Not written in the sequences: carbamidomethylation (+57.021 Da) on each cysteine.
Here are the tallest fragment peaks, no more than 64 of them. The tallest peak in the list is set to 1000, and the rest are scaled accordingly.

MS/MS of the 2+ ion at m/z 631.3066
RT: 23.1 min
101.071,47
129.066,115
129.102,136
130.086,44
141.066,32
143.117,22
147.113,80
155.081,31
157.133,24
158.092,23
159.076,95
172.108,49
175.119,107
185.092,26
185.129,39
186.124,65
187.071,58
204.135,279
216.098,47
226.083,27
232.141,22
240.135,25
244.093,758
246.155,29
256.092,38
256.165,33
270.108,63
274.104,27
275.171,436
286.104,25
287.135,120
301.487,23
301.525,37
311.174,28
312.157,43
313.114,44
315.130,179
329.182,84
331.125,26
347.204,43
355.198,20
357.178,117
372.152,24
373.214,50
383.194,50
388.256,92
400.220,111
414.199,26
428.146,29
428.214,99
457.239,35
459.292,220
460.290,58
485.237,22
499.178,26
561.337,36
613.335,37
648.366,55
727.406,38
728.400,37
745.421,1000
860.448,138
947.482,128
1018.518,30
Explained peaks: 175.119 [y1], 246.155 [y2], 347.204 [y3], 460.290 [y4], 561.337 [y5], 648.366 [y6], 745.421 [y7], 373.214 [y7²⁺], 860.448 [y8], 947.482 [y9], 1018.518 [y10], 129.066 [b2], 244.093 [b3], 315.130 [b4], 158.092 [y1-NH3], 727.406 [y7-H2O], 728.400 [y7-NH3], 226.083 [b3-H2O], 499.178 [b6-H2O], 101.071 [a2], 216.098 [a3], 287.135 [a4], 141.066 [int AS-H2O], 159.076 [int AS], 185.092 [int PS], 187.071 [int DA], 256.092 [int DAS-H2O], 274.104 [int DAS], 331.125 [int GDAS]
Leading candidate: AGDASDPSTLTAR, 99%
Modifications: none
Explained intensity: 57%
Bonds covered: 11 of 12
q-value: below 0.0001
Residues whose order the peaks leave open: A1-G2

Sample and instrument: Organism(s): Streptomyces peucetius subsp. caesius. Enzymatic digestion was performed using trypsin. Instrument: Q Exactive HF; fragmentation: HCD.